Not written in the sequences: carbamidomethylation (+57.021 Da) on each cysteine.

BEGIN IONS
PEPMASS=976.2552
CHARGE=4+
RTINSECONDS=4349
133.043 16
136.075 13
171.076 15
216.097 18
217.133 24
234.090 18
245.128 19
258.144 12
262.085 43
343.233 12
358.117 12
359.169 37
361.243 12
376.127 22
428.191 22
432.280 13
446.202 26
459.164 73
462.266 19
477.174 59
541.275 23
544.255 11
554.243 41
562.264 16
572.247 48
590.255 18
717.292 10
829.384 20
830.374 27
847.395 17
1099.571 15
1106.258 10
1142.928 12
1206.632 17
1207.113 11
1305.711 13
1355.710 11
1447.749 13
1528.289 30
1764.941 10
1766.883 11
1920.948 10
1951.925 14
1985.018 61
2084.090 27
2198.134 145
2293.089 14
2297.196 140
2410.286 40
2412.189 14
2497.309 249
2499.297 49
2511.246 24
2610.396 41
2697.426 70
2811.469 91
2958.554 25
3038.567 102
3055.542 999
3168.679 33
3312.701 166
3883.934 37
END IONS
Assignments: no assignments
Suggested sequence: not identified
Precursor neutral mass: 3900.992 Da

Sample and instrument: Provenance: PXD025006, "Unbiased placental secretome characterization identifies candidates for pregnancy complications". The sample analysed here came from Mus musculus. The study characterises the proteins secreted by mouse placental endocrine (junctional zone) trophoblasts to build a placental secretome map and find candidate biomarkers of pregnancy complications. Conditioned media and cells of primary trophoblast cultures, FACS-sorted endocrine trophoblasts, and plasma from pregnant and non-pregnant mice were analysed by LC-MS/MS. Proteolytic enzyme: trypsin. Note that the instrument was Q Exactive.